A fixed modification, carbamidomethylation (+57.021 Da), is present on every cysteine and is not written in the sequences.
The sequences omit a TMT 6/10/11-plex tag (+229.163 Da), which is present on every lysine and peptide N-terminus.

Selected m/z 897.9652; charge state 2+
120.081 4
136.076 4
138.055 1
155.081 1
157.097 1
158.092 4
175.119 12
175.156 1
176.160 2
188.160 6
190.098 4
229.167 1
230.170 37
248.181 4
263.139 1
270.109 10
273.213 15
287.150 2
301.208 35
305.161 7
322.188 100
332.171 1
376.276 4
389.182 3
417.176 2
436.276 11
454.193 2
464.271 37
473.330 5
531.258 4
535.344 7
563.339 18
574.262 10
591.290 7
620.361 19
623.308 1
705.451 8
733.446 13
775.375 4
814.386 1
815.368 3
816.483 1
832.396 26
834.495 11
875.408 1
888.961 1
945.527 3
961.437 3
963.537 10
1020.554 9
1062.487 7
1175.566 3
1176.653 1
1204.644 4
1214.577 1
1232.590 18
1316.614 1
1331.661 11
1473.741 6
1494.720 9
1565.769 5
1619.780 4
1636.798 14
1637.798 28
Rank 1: AYVGLTEGPSPGDFR
Conf.: 0.99
Next best: none found
Molecular formula: C78[13C]4H124N19[15N]O25
Precursor error: +0.4 ppm
Bonds covered: 11 of 14
Peptide ends: one end was not made by the enzyme
Order not shown by the fragments: P9-S10, P11-D13
Fragment matches: 120.08: immonium F | 136.08: immonium Y | 155.08: internal GP | 157.10: internal VG | 158.09: y1-NH3 | 175.12: y1 | 230.17: tag ion | 263.14: internal YV | 270.11: internal PGD | 273.21: a1 | 301.21: b1 | 305.16: y2-NH3 | 322.19: y2 | 417.18: internal PGDF | 436.28: a2 | 454.19: internal PSPGD | 464.27: b2 | 535.34: a3 | 563.34: b3 | 574.26: y5-NH3 | 591.29: y5 | 620.36: b4 | 705.45: a5 | 733.45: b5 | 775.38: y7 | 814.39: y8-H2O | 815.37: y8-NH3 | 816.48: b6-H2O | 832.40: y8 | 834.50: b6 | 888.96: parent-H2O++ | 945.53: b7-H2O | 961.44: y9 | 963.54: b7 | 1020.55: b8 | 1062.49: y10 | 1175.57: y11 | 1176.65: a10 | 1204.64: b10 | 1214.58: y12-H2O | 1232.59: y12 | 1331.66: y13 | 1473.74: b13 | 1494.72: y14

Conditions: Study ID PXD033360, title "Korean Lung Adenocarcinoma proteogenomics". Organism of origin: Homo sapiens. Recorded for this sample: material: lung tissue; clinical group: never-smoker lung adenocarcinoma without EGFR or ALK alteration; extract: tryptic peptides, high-pH reversed-phase fraction, global proteome; fraction: 15. The enzyme used for digestion was trypsin. Fragmentation: HCD; instrument: Q Exactive.